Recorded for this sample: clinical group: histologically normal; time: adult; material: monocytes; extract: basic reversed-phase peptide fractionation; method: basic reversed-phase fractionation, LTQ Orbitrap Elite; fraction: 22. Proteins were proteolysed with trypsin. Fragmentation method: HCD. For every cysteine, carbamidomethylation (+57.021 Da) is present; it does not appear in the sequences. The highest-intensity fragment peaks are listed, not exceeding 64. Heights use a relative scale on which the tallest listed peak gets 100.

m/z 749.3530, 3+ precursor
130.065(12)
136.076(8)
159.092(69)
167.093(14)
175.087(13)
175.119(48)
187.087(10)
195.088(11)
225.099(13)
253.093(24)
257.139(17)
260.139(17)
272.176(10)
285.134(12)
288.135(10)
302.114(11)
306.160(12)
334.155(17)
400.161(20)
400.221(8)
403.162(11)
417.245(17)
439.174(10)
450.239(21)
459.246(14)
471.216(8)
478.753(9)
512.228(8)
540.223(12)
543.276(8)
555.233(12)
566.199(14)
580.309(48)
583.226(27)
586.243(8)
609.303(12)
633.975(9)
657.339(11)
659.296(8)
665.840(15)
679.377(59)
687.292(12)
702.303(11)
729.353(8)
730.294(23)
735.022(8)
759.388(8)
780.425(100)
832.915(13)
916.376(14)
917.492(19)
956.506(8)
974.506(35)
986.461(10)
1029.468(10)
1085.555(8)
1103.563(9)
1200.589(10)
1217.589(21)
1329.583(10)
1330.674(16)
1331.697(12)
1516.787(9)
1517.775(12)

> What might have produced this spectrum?
(+43.01)-TWDHFWLNEGHTVYLER, very strong

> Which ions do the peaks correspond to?
136.076 (immonium Y) | 159.092 (immonium W) | 167.093 (int(GH-CO)) | 175.119 (y1) | 195.088 (int(GH)) | 225.099 (int(DH-CO)) | 253.093 (int(DH)) | 257.139 (int(HF-CO)) | 285.134 (int(HF)) | 302.114 (int(WD)) | 306.160 (int(FW-CO)) | 334.155 (int(FW)) | 400.161 (int(DHF)) | 400.221 (y3-NH3) | 417.245 (y3) | 439.174 (int(WDH)) | 450.239 (y7-H2O++) | 459.246 (y7++) | 471.216 (int(HFW)) | 478.753 (y8-H2O++) | 543.276 (y9-H2O++) | 555.233 (a4) | 580.309 (y4) | 583.226 (b4) | 586.243 (int(WDHF)) | 609.303 (y10++) | 665.840 (y11++) | 679.377 (y5) | 702.303 (a5) | 730.294 (b5) | 780.425 (y6) | 916.376 (b6) | 917.492 (y7) | 974.506 (y8) | 1029.468 (b7) | 1217.589 (y10) | 1330.674 (y11)

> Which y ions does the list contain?
y1, y3, y4, y5, y6, y7, y8, y10 and y11.

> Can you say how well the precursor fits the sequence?
Against the calculated m/z of 749.3520, the error is +1.4 ppm.

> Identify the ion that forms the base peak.
Peak m/z 780.425 -> y6: the last 6 residues (TVYLER), charge 1+.